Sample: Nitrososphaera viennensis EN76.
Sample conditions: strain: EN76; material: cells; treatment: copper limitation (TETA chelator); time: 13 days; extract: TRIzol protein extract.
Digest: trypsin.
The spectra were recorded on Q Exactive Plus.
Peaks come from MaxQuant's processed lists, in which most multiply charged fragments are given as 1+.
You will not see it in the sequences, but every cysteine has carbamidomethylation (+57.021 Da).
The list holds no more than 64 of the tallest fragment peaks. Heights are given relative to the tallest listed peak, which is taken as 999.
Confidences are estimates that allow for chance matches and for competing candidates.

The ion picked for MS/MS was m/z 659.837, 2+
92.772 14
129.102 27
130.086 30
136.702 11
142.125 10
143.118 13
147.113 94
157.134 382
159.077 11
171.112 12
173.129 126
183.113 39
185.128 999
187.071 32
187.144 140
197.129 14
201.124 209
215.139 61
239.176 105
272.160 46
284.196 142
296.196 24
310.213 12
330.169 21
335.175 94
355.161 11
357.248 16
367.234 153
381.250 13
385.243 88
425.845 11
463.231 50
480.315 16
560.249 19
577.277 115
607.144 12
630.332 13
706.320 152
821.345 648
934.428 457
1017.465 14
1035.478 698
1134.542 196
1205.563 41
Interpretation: LAVTIDENQGMK - 99%
Monoisotopic mass: 1317.6599 Da | Backbone bonds with an ion: 9 of 11 | Species: Nitrososphaera viennensis | Observed mass: 1317.659 Da
Fragment ions:
147.113	y1
335.175	y3
463.231	y4
577.277	y5
706.320	y6
821.345	y7
934.428	y8
1035.478	y9
1134.542	y10
185.128	b2
284.196	b3
385.243	b4
129.102	y1-H2O
130.086	y1-NH3
560.249	y5-NH3
1017.465	y9-H2O
367.234	b4-H2O
480.315	b5-H2O
157.134	a2
357.248	a4
143.118	int AV-CO
171.112	int AV
173.129	int VT-CO
183.113	int VT-H2O
187.144	int TI-CO
197.129	int TI-H2O
201.124	int VT
215.139	int TI
272.160	int AVT